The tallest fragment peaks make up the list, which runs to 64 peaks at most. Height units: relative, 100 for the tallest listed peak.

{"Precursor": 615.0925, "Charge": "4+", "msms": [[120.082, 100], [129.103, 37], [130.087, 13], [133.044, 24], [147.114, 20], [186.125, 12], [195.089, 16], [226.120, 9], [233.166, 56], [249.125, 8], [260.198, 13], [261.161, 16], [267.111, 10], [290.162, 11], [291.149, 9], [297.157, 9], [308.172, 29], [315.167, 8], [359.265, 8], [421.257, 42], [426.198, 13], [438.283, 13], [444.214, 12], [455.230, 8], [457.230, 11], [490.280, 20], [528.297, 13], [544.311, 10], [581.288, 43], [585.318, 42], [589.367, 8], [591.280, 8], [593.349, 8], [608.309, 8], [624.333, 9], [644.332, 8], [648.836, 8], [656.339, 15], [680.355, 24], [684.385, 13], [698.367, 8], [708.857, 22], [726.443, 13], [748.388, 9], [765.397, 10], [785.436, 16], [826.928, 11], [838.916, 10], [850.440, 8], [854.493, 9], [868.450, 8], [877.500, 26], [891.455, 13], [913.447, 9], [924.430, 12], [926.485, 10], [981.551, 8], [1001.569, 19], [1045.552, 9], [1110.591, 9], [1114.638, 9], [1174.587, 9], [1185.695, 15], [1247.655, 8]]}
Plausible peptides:
* IFEGKEPPQFVALFQHMVVLK | almost certain, 99%
Modified residues: none
Calculated monoisotopic mass: 2456.3290 Da
Precursor error: +4.8 ppm
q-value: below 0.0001
Observed mass: 2456.341 Da
Order not fixed by the main ion series: I1-F2, E3-E6, P7-V11, M17-V18
Fragment annotation:
imm F: 120.082
y(1)-H2O: 129.103
y(1)-NH3: 130.087
y(1): 147.114
a(2): 233.166
y(2): 260.198
b(2): 261.161
internal EGK-H2O: 297.157
internal EGK: 315.167
y(3): 359.265
internal EGKE: 444.214
y(5): 589.367
y(10)^2+: 593.349
y(6): 726.443
y(7): 854.493
y(15)^2+: 877.500
b(16)-NH3^2+: 926.485
y(8): 1001.569
y(9): 1114.638
y(10): 1185.695

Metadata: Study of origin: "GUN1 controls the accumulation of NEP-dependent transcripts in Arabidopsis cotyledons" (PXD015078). The biological material was derived from Arabidopsis thaliana. Soluble proteins from ground 6 DAS seedlings in HEPES buffer, short SDS-PAGE, in-gel trypsin digestion; nanoLC on a 40 cm C18 column, 60 min gradient, Q Exactive HF DDA (top 30). The sample: strain: Col-0; genotype: wild type; material: seedlings (cotyledons); treatment: lincomycin; time: 6 days after sowing; extract: soluble protein fraction. Protein digestion was performed with trypsin.